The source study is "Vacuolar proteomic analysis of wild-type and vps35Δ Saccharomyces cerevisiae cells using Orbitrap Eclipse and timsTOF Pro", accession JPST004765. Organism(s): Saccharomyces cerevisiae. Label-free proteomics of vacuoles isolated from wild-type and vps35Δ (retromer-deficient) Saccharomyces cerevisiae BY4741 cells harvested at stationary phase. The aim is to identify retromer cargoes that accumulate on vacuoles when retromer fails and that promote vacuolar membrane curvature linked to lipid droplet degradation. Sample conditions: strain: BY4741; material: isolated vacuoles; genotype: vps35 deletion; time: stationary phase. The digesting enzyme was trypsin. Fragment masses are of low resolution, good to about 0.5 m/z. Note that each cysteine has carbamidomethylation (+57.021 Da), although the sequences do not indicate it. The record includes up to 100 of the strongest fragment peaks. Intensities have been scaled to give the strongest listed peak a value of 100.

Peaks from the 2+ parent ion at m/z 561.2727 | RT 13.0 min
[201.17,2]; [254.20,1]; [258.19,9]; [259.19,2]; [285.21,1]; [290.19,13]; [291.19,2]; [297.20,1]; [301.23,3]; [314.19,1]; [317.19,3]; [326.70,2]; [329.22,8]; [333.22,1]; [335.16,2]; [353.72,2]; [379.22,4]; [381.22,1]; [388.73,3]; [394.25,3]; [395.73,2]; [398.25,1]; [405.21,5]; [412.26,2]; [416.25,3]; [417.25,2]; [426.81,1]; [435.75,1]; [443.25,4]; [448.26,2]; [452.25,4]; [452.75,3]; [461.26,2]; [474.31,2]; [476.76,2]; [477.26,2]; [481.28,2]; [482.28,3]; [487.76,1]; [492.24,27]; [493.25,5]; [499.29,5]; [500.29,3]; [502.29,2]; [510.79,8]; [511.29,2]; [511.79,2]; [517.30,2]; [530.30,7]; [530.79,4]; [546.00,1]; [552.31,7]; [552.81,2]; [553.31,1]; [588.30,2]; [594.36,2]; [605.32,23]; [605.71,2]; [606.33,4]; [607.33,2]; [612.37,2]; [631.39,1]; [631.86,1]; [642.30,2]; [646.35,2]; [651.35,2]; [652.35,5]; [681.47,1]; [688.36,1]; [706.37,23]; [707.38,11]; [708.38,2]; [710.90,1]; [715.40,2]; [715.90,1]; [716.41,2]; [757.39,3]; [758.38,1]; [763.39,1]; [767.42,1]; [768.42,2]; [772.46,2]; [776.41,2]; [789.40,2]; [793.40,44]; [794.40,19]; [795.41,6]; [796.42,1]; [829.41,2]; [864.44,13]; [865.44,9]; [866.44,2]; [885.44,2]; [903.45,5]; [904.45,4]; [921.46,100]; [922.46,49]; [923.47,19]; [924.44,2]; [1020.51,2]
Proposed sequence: TVGASTLSDDR, probability 0.99
Modifications: none
Monoisotopic mass: 1120.5360 Da
Error: -4.6 ppm
Explained intensity: 69%
Bonds covered: 9 of 10
Organism: Saccharomyces cerevisiae
Termini: one end was not made by the enzyme
Peak labels: 258.19: b3, 290.19: y2, 301.23: a4, 329.22: b4, 405.21: y3, 416.25: b5, 461.26: y9++, 492.24: y4, 493.25: y4 13C, 499.29: b6-H2O, 510.79: y10++, 517.30: b6, 552.31: parent-H2O++, 605.32: y5, 706.37: y6, 707.38: y6 13C, 793.40: y7, 794.40: y7 13C, 864.44: y8, 865.44: y8 13C, 903.45: y9-H2O, 921.46: y9, 922.46: y9 13C